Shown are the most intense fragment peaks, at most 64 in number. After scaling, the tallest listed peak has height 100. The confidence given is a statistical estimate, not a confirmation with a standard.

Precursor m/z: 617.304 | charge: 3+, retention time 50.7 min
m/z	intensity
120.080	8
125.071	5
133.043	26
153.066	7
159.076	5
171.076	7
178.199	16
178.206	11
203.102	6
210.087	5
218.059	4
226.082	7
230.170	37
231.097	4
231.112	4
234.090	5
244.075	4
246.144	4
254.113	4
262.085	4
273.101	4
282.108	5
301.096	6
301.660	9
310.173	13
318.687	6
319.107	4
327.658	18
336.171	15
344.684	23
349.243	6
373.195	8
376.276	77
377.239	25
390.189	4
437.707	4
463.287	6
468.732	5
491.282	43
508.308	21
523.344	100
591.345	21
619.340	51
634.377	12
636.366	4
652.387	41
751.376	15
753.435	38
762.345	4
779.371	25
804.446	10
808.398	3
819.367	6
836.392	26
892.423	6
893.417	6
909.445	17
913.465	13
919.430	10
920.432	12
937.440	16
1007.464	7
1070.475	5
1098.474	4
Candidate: (+229.16)-FNQC(+57.02)GTC(+57.02)TEFK(+229.16) (prob. 99%)
PTMs: a TMT 6/10/11-plex tag on the N-terminus, carbamidomethylation on C4, carbamidomethylation on C7 and a TMT 6/10/11-plex tag on K11 | Theoretical neutral mass: 1848.8904 Da | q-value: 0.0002 | From protein: Cathepsin Z (Ctsz, Q9WUU7) | Protein positions: 169-179 | Taxon: Mus musculus | Observed mass: 1848.890 Da | Stretches of unproven order: none
Matched peaks:
120.080	8	imm(F)
125.071	5	unknown
133.043	26	imm(C(cam))
153.066	7	unknown
159.076	5	internal GT
171.076	7	unknown
178.199	16	unknown
178.206	11	unknown
203.102	6	internal TE-CO
210.087	5	unknown
218.059	4	internal C(+57.02)G
226.082	7	unknown
230.170	37	intact tag
231.097	4	internal TE
231.112	4	unknown
234.090	5	internal TC(+57.02)-CO
244.075	4	internal TC(+57.02)-H2O
246.144	4	unknown
254.113	4	unknown
262.085	4	internal TC(+57.02)
273.101	4	unknown
282.108	5	unknown
301.096	6	internal C(+57.02)GT-H2O
301.660	9	unknown
310.173	13	unknown
318.687	6	unknown
319.107	4	internal C(+57.02)GT
327.658	18	unknown
336.171	15	unknown
344.684	23	unknown
349.243	6	a1
373.195	8	unknown
376.276	77	y1
377.239	25	b1
390.189	4	unknown
437.707	4	unknown
463.287	6	a2
468.732	5	unknown
491.282	43	b2
508.308	21	unknown
523.344	100	y2
591.345	21	a3
619.340	51	b3
634.377	12	y3-H2O
636.366	4	unknown
652.387	41	y3
751.376	15	a4
753.435	38	y4
762.345	4	b4-NH3
779.371	25	b4
804.446	10	unknown
808.398	3	a5
819.367	6	b5-NH3
836.392	26	b5
892.423	6	unknown
893.417	6	unknown
909.445	17	a6
913.465	13	y5
919.430	10	b6-H2O
920.432	12	b6-H2O isotope
937.440	16	b6
1007.464	7	unknown
1070.475	5	unknown
1098.474	4	unknown

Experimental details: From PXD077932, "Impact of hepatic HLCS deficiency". Sample origin: Mus musculus. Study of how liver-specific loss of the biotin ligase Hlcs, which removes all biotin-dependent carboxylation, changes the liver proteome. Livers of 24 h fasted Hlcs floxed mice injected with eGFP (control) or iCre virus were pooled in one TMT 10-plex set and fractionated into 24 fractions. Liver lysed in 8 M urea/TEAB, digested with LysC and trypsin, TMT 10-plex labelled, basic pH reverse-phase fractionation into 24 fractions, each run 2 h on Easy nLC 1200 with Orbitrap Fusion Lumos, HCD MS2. Recorded for this sample: run type: fraction series; material: liver; genotype: Hlcs floxed; time: 24 h fasted; tmt mix: eGFP-injected control and iCre-injected Hlcs liver knockout; fraction: 5. Proteins were cut into peptides with trypsin. Instrument = Orbitrap Fusion Lumos; fragmentation = HCD.